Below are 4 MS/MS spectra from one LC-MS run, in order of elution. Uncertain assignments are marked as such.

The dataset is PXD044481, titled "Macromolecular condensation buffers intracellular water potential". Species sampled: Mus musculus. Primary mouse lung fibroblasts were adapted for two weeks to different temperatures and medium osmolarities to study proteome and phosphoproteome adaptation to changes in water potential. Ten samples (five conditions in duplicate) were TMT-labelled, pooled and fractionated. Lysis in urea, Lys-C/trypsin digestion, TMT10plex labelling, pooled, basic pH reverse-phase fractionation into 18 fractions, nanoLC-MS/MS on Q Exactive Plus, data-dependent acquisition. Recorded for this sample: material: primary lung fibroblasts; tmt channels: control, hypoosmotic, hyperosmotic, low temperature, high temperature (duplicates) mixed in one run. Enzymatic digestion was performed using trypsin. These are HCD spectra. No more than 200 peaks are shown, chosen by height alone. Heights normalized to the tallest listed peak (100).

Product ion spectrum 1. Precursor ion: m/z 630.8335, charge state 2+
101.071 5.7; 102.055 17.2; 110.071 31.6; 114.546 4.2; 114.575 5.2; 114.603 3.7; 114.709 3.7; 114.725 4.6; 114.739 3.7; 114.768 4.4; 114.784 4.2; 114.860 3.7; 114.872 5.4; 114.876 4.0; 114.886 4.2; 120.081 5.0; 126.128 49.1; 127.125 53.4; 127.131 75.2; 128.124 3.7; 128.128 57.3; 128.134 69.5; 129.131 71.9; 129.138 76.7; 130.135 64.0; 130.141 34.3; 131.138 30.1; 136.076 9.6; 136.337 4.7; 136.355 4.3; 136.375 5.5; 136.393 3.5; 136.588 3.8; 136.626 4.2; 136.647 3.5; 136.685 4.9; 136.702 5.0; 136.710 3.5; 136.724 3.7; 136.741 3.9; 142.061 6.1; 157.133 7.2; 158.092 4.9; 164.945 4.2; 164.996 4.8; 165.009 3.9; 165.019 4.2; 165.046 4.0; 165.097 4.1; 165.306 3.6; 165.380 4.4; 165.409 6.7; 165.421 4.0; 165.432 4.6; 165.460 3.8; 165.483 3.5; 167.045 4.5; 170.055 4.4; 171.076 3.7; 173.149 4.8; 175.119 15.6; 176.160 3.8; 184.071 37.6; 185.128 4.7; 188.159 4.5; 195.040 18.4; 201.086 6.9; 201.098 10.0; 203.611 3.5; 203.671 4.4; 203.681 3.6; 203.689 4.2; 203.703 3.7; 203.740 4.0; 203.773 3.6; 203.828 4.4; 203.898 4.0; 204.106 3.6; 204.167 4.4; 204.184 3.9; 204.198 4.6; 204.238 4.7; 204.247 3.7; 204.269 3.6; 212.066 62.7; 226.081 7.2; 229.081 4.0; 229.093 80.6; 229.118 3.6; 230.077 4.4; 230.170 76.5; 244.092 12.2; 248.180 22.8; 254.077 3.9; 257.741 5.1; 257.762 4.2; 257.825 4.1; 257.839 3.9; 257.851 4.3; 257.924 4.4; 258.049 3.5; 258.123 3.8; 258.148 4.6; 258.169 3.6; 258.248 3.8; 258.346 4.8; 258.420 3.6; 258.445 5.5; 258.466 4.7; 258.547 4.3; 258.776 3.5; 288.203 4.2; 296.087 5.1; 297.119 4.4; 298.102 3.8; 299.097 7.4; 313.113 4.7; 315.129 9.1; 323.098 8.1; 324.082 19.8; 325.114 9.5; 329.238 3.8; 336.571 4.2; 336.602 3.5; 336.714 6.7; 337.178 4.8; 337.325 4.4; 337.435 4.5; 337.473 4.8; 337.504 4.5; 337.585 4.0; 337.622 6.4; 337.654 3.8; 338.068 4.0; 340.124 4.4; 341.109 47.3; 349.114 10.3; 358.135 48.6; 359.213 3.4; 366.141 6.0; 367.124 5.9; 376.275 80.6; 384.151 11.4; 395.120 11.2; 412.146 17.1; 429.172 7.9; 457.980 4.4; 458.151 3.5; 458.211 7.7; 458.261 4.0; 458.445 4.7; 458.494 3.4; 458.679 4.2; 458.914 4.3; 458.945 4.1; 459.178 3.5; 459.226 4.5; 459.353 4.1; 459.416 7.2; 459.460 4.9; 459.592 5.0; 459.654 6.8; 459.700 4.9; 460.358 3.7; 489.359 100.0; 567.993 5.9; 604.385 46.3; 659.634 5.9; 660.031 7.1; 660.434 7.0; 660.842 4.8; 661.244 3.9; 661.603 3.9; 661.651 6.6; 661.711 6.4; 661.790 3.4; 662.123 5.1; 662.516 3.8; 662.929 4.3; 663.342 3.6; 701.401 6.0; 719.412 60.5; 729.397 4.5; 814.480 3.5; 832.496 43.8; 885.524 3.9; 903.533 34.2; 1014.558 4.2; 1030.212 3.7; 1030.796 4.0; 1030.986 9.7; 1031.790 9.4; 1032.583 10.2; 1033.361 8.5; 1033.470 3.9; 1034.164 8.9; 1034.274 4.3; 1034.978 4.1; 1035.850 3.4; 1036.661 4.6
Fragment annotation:
m/z 489.359: y2
m/z 229.093: b2
m/z 376.275: y1
m/z 129.138: reporter ion
m/z 230.170: cleaved tag
m/z 127.131: reporter ion
m/z 129.131: reporter ion
m/z 128.134: reporter ion
m/z 130.135: reporter ion
m/z 212.066: b2-17
m/z 719.412: y4
m/z 128.128: reporter ion
m/z 127.125: reporter ion
m/z 126.128: reporter ion
m/z 358.135: b3
m/z 341.109: b3-17
m/z 604.385: y3
m/z 832.496: y5
m/z 130.141: reporter ion
m/z 903.533: y6
m/z 131.138: reporter ion
m/z 102.055: imm E
m/z 412.146: b4-17
m/z 244.092: NE internal
m/z 1032.583: y7
m/z 201.098: a2
m/z 315.129: NEA internal
m/z 429.172: b4
m/z 157.133: AL-28 internal
m/z 226.081: NE-18 internal
m/z 201.086: EA internal
m/z 701.401: y4-18
m/z 185.128: AL internal
m/z 297.119: NEA-18 internal
m/z 340.124: b3-18
m/z 1014.558: y7-18
m/z 885.524: y6-18
m/z 128.124: reporter ion
m/z 229.118: LD internal
m/z 814.480: y5-18
Call: NNEALDDLK[+229.1629], 99%

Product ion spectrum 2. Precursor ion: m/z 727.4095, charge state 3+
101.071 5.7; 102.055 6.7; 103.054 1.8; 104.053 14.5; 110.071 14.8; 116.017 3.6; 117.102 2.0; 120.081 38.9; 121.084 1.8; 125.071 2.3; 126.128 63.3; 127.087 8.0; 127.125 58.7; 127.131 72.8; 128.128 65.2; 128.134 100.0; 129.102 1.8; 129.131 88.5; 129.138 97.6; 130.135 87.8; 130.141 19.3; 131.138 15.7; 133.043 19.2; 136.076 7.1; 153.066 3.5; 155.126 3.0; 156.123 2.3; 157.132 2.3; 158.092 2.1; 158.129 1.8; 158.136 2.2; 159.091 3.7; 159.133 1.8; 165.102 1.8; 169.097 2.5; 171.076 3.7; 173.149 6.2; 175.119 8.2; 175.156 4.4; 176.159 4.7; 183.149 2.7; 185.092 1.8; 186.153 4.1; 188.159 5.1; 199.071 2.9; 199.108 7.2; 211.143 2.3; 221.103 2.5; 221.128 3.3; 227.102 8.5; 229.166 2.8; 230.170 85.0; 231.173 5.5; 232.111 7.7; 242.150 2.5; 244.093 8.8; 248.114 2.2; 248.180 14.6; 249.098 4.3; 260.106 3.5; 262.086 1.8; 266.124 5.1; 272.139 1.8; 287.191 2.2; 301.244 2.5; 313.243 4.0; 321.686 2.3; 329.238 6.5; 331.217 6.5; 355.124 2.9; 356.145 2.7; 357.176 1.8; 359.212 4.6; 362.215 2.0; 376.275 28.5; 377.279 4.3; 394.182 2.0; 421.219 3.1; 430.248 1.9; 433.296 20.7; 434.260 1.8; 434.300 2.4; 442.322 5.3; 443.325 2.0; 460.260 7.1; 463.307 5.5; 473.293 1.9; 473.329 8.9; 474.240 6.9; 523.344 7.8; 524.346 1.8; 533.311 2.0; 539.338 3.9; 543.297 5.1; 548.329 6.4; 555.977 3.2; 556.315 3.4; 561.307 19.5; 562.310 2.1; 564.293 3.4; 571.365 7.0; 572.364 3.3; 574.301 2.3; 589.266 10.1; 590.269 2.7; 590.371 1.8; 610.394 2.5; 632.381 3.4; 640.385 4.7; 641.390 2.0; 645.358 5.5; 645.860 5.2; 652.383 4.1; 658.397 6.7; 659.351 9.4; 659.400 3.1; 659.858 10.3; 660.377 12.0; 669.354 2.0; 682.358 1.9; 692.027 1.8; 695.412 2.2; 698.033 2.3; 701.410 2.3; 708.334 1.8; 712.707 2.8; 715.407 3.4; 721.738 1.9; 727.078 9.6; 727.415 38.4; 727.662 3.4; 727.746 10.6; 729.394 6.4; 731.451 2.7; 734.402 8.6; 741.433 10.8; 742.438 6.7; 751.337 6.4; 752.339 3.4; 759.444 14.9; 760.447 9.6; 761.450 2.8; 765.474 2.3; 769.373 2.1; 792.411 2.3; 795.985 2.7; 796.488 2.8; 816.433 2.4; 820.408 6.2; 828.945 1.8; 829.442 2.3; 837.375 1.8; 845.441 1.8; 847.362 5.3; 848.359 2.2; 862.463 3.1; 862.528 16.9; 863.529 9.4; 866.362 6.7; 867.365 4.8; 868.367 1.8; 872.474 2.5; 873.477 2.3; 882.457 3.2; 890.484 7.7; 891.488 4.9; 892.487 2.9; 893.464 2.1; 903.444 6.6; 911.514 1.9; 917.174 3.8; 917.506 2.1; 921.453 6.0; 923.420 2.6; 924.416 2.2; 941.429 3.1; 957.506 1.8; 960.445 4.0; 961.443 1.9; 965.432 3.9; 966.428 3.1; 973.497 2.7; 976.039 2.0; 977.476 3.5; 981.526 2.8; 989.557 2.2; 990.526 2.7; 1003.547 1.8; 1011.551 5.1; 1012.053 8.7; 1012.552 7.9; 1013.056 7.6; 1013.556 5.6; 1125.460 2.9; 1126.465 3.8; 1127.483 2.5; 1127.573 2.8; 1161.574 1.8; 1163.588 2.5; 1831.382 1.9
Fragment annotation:
m/z 128.134: reporter ion
m/z 129.138: reporter ion
m/z 129.131: reporter ion
m/z 130.135: reporter ion
m/z 230.170: cleaved tag
m/z 127.131: reporter ion
m/z 128.128: reporter ion
m/z 126.128: reporter ion
m/z 127.125: reporter ion
m/z 120.081: imm F
m/z 727.415: p(3+) M+1
m/z 376.275: y1
m/z 130.141: reporter ion
m/z 862.528: y5
m/z 131.138: reporter ion
m/z 727.746: p(3+) M+2
m/z 659.858: b8(2+) M+1
m/z 589.266: b3
m/z 727.078: p(3+)
m/z 659.351: b8(2+)
m/z 863.529: y5 M+1
m/z 523.344: y2
m/z 474.240: b2
m/z 102.055: imm E
m/z 331.217: a1
m/z 231.173: cleaved tag M+1
m/z 847.362: b6
m/z 359.212: b1
m/z 377.279: y1 M+1
m/z 652.383: y3
m/z 960.445: b7
m/z 796.488: y10(2+) M+1
m/z 590.269: b3 M+1
m/z 795.985: y10(2+)
m/z 610.394: y6(2+)
m/z 765.474: y4
m/z 829.442: b11(2+) M+1
m/z 848.359: b6 M+1
m/z 961.443: b7 M+1
m/z 524.346: y2 M+1
m/z 828.945: b11(2+)
m/z 121.084: imm F M+1
Call: [+229.1629]-EDDSGNLK[+229.1629]PLEFK[+229.1629] with an M+1 precursor, 99%

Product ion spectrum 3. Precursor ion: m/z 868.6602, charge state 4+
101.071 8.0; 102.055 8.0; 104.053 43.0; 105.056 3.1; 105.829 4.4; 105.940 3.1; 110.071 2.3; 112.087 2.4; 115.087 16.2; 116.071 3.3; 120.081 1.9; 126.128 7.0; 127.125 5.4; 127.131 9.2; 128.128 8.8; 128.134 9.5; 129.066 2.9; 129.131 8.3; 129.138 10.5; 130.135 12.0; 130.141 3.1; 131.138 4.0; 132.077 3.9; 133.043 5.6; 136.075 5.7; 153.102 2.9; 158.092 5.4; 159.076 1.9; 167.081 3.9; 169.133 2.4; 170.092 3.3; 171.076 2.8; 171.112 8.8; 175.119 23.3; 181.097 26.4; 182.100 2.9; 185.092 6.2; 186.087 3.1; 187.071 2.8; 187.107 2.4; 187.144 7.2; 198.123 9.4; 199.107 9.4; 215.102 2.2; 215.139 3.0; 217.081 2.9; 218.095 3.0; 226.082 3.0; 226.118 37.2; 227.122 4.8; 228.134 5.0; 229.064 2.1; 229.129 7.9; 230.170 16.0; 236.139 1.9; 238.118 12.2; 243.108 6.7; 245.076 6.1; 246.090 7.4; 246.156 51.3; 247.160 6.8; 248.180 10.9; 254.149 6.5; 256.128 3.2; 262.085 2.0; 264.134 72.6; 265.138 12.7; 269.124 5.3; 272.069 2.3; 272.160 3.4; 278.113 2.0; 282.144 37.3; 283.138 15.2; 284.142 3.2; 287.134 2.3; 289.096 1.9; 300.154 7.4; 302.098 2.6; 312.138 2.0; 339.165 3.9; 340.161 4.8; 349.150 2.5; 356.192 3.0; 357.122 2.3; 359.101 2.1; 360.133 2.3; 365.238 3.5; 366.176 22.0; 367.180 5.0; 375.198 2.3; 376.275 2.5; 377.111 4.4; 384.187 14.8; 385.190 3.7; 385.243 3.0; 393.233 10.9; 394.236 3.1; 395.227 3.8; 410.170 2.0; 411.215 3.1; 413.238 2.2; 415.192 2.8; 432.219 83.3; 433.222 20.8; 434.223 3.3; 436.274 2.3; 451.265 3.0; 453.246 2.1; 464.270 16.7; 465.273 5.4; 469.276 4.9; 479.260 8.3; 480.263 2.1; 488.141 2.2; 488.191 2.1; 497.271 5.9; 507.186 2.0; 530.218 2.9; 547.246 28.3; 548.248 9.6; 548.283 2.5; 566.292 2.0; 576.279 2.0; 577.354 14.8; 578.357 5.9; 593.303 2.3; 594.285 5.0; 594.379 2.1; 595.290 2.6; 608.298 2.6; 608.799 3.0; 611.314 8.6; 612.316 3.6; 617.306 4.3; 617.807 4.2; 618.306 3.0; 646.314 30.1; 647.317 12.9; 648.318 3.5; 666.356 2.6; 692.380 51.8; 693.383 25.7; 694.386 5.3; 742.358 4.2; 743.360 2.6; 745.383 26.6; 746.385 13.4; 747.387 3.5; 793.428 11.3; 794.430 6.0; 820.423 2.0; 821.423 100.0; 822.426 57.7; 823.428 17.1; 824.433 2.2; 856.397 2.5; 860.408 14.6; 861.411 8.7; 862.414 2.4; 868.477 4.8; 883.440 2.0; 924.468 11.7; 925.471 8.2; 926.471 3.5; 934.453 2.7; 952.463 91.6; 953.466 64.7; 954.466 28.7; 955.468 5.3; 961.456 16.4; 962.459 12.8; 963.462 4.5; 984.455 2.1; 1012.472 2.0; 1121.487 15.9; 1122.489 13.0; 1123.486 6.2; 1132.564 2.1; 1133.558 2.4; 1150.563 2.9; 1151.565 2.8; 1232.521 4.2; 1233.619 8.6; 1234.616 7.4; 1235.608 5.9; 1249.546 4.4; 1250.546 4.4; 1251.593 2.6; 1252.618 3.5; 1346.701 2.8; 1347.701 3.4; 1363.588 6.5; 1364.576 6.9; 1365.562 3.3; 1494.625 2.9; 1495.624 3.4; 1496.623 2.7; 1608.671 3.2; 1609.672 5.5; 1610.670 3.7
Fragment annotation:
m/z 821.423: b5
m/z 952.463: b6
m/z 432.219: y4
m/z 953.466: b6 M+1
m/z 822.426: b5 M+1
m/z 692.380: b4
m/z 246.156: y2
m/z 104.053: imm M
m/z 226.118: PQ internal
m/z 646.314: y6
m/z 954.466: b6 M+2
m/z 547.246: y5
m/z 745.383: y7
m/z 181.097: PT-18 internal
m/z 693.383: b4 M+1
m/z 175.119: y1
m/z 433.222: y4 M+1
m/z 823.428: b5 M+2
m/z 464.270: b2
m/z 961.456: y9
m/z 230.170: cleaved tag
m/z 1121.487: y10
m/z 283.138: PQG internal
m/z 577.354: b3
m/z 384.187: PQGT internal
m/z 860.408: y8
m/z 746.385: y7 M+1
m/z 1122.489: y10 M+1
m/z 647.317: y6 M+1
m/z 962.459: y9 M+1
m/z 130.135: reporter ion
m/z 924.468: a6
m/z 793.428: a5
m/z 393.233: b1
m/z 129.138: reporter ion
m/z 548.248: y5 M+1
m/z 128.134: reporter ion
m/z 198.123: PQ-28 internal
m/z 199.107: PT internal
m/z 127.131: reporter ion
m/z 171.112: PT-28 internal
m/z 128.128: reporter ion
m/z 861.411: y8 M+1
m/z 129.131: reporter ion
m/z 925.471: a6 M+1
m/z 101.071: imm Q
m/z 102.055: imm E
m/z 229.129: y2-17
m/z 246.090: MN internal
m/z 300.154: ALD internal
m/z 187.144: TL-28 internal
m/z 126.128: reporter ion
m/z 247.160: y2 M+1
m/z 243.108: NQ internal
m/z 1363.588: y12
m/z 254.149: GTI-18 internal
m/z 1123.486: y10 M+2
m/z 245.076: DE internal
m/z 794.430: a5 M+1
m/z 578.357: b3 M+1
m/z 497.271: PQGTI internal
m/z 136.075: imm Y
m/z 133.043: imm C(cam)
m/z 158.092: y1-17
m/z 127.125: reporter ion
m/z 465.273: b2 M+1
m/z 955.468: b6 M+3
m/z 694.386: b4 M+2
m/z 269.124: QGT-18 internal
m/z 227.122: PQ internal M+1
m/z 963.462: y9 M+2
m/z 1249.546: y11
m/z 377.111: C[+57.0215]TD internal
m/z 1250.546: y11 M+1
m/z 1232.521: y11-17
m/z 131.138: reporter ion
m/z 385.190: PQGT internal M+1
m/z 926.471: a6 M+2
m/z 648.318: y6 M+2
m/z 365.238: a1
m/z 747.387: y7 M+2
m/z 272.160: GTI internal
m/z 1495.624: y13 M+1
m/z 434.223: y4 M+2
m/z 284.142: PQG internal M+1
m/z 130.141: reporter ion
m/z 105.056: imm M M+1
m/z 186.087: QG internal
m/z 394.236: b1 M+1
m/z 215.139: TL internal
m/z 218.095: MN-28 internal
m/z 182.100: PT-18 internal M+1
m/z 1150.563: b8
m/z 1494.625: y13
m/z 217.081: TD internal
m/z 530.218: y5-17
m/z 1151.565: b8 M+1
m/z 415.192: y4-17
m/z 187.071: GE internal
m/z 1496.623: y13 M+2
m/z 934.453: b6-18
m/z 302.098: DGE internal
m/z 187.107: DV-28 internal
m/z 862.414: y8 M+2
m/z 112.087: imm R-17
m/z 287.134: QGT internal
m/z 375.198: y3
m/z 436.274: a2
m/z 215.102: DV internal
m/z 413.238: PTTL internal
m/z 824.433: b5 M+3
m/z 359.101: C[+57.0215]TD-18 internal
m/z 262.085: C[+57.0215]T internal
m/z 159.076: GT internal
m/z 289.096: QC[+57.0215] internal
Call: [+229.1629]-YALDEMPTTLPQGTIN[+0.9840]MNQC[+57.0215]TDVVDGEAR with an M+2 precursor, 40%; alternatively [+229.1629]-YALDEMPTTLPQGTINMNQC[+57.0215]TDVVDGEAR with an M+3 precursor, 20%; alternatively [+229.1629]-YALDEMPTTLPQ[+0.9840]GTINMNQC[+57.0215]TDVVDGEAR with an M+2 precursor, 15%; alternatively [+229.1629]-YALDEMPTTLPQGTINMN[+0.9840]QC[+57.0215]TDVVDGEAR with an M+2 precursor, 10%

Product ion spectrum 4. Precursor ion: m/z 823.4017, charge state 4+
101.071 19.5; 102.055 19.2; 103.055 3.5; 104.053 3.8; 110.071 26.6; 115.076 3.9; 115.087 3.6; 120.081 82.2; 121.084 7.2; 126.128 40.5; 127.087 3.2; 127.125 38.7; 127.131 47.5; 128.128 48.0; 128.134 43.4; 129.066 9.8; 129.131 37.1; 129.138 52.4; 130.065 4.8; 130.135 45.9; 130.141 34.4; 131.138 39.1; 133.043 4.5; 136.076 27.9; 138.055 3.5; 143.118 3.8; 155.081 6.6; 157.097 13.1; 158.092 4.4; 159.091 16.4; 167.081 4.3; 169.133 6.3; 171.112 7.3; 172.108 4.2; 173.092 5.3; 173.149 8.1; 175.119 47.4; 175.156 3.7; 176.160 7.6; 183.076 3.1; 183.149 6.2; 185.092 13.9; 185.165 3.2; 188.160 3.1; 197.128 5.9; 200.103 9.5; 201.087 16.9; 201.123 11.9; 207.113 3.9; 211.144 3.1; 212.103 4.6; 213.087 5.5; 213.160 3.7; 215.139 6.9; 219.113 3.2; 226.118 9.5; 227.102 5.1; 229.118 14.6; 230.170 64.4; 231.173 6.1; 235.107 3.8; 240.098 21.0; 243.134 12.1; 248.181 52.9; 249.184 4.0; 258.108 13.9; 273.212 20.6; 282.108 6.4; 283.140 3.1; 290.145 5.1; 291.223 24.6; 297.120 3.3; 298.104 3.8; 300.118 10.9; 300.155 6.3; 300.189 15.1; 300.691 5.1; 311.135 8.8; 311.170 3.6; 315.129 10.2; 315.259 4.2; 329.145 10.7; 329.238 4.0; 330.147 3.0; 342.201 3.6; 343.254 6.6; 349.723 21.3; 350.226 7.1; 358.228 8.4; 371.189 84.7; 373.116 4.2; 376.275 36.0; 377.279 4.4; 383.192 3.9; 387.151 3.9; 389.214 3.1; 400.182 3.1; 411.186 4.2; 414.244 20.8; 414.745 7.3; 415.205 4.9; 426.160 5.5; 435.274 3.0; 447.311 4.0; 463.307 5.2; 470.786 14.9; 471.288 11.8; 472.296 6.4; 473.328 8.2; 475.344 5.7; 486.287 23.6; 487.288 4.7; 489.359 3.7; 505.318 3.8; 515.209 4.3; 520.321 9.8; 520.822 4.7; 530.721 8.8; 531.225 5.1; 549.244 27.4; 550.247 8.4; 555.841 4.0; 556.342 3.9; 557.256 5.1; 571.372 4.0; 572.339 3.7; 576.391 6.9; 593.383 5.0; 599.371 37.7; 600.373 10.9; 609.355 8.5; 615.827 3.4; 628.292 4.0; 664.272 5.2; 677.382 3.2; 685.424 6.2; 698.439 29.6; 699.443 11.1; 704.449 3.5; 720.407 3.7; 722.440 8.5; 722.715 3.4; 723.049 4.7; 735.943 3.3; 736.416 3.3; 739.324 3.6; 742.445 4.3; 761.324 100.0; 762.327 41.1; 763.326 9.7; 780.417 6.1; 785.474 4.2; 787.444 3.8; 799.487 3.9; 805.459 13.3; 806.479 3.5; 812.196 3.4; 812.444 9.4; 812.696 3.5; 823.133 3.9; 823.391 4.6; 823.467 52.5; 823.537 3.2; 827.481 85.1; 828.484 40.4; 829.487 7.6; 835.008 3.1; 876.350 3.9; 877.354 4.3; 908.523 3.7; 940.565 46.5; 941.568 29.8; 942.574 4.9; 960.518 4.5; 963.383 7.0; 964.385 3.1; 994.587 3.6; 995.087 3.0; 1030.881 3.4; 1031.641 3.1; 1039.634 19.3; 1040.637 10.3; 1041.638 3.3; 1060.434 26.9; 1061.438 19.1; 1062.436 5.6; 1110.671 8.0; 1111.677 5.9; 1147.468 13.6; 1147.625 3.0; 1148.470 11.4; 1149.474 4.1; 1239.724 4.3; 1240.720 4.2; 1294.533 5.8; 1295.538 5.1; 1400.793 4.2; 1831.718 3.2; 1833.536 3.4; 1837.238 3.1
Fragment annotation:
m/z 761.324: y6
m/z 827.481: b5
m/z 371.189: LEQ internal
m/z 120.081: imm F
m/z 230.170: cleaved tag
m/z 129.138: reporter ion
m/z 128.128: reporter ion
m/z 127.131: reporter ion
m/z 175.119: y1
m/z 940.565: b6
m/z 130.135: reporter ion
m/z 128.134: reporter ion
m/z 762.327: y6 M+1
m/z 126.128: reporter ion
m/z 828.484: b5 M+1
m/z 131.138: reporter ion
m/z 127.125: reporter ion
m/z 599.371: b3
m/z 129.131: reporter ion
m/z 130.141: reporter ion
m/z 941.568: b6 M+1
m/z 698.439: b4
m/z 549.244: y4
m/z 1060.434: y9
m/z 486.287: b2
m/z 101.071: imm Q
m/z 1039.634: b7
m/z 102.055: imm E
m/z 1061.438: y9 M+1
m/z 1147.468: y10
m/z 1148.470: y10 M+1
m/z 699.443: b4 M+1
m/z 600.373: b3 M+1
m/z 300.118: PSD internal
m/z 329.145: AEQ internal
m/z 1040.637: b7 M+1
m/z 315.129: QAD internal
m/z 763.326: y6 M+2
m/z 530.721: y9(2+)
m/z 311.135: AEQ-18 internal
m/z 358.228: b1
m/z 550.247: y4 M+1
m/z 1110.671: b8
m/z 829.487: b5 M+2
m/z 121.084: imm F M+1
m/z 963.383: y8
m/z 282.108: PSD-18 internal
m/z 300.155: VAE internal
m/z 231.173: cleaved tag M+1
m/z 1111.677: b8 M+1
m/z 1294.533: y11
m/z 1062.436: y9 M+2
m/z 664.272: y5
m/z 1295.538: y11 M+1
m/z 531.225: y9(2+) M+1
m/z 290.145: y2
m/z 942.574: b6 M+2
m/z 487.288: b2 M+1
m/z 133.043: imm C(cam)
m/z 158.092: y1-17
m/z 877.354: y7 M+1
m/z 1239.724: b9
m/z 373.116: PDC[+57.0215] internal
m/z 1240.720: b9 M+1
m/z 1149.474: y10 M+2
m/z 571.372: a3
m/z 876.350: y7
m/z 387.151: SPSD internal
m/z 799.487: a5
m/z 342.201: LVE internal
m/z 1041.638: b7 M+2
m/z 389.214: y3
m/z 964.385: y8 M+1
m/z 400.182: AEQA internal
m/z 330.147: AEQ internal M+1
Call: [+229.1629]-QQLVELVAEQADLEQAFSPSDPDC[+57.0215]VDR with an M+2 precursor, 90%